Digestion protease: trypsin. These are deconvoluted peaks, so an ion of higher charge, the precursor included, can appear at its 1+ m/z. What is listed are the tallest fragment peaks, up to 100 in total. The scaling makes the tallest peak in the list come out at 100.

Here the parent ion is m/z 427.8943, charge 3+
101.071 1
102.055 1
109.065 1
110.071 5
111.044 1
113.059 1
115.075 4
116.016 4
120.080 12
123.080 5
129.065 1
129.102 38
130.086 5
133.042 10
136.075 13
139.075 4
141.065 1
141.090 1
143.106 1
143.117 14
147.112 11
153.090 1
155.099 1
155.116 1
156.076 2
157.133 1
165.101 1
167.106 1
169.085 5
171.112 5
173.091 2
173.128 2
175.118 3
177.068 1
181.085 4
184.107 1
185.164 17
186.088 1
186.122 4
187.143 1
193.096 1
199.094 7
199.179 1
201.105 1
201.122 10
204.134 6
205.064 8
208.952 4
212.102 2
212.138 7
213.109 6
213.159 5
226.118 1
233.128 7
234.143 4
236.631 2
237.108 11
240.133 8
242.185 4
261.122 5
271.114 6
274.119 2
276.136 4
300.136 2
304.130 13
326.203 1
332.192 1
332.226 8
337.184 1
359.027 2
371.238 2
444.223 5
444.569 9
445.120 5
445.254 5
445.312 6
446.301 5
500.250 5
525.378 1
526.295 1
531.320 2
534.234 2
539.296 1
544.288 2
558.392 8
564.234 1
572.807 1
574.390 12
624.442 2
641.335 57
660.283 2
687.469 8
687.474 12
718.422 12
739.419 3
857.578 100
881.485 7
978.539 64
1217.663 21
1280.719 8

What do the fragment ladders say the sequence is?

The precursor is at m/z 427.8943, its charge is 3+, and its neutral mass is 1280.661 Da.

y ions: C-terminus first, starting mass water plus a proton (19.018):
y1 147.112: +128.094 = K
y2 204.134: +57.022 = G
y3 332.226: +128.092 = K
y4 445.312: +113.086 = L/I
y5 558.392: +113.080 = L/I
y6 718.422: +160.030 = C(+57.02)
y7 881.485: +163.063 = Y
y8 978.539: +97.054 = P
Subtracting the last y ion from MH+: 303.13 = a gap that fits M(+15.99) + R (order open)

b series, reading in from the N-terminus, initial value a proton (1.007):
b2 205.064: +204.057 = a gap that fits G + M(+15.99) (order open)
b3 304.130: +99.066 = V

What the steps support is (204.057 Da)VPYC(cam)LLKGK; they leave the rest open. Each L may be isoleucine.

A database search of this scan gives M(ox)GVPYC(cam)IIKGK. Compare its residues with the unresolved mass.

204.057 Da is M(ox)G, whose residues add up to 204.057.
Peptide mass: 1280.662 Da (calculated).

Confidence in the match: 99%
Ion assignments: y(1) 147.112, y(2) 204.134, y(3) 332.226, y(4) 445.312, y(5) 558.392, y(6) 718.422, y(7) 881.485, y(8) 978.539, b(2) 205.064, b(3) 304.130, y(1)-H2O 129.102, y(1)-NH3 130.086, y(2)-H2O 186.122, b(2)-CH4SO 141.065, b(3)-CH4SO 240.133, b(4)-CH4SO 337.184, b(5)-CH4SO 500.250, a(2) 177.068, a(3) 276.136, p 2+ 641.335, int PYC(cam)I 534.234, Imm-C(cam) 133.042, Imm-Y 136.075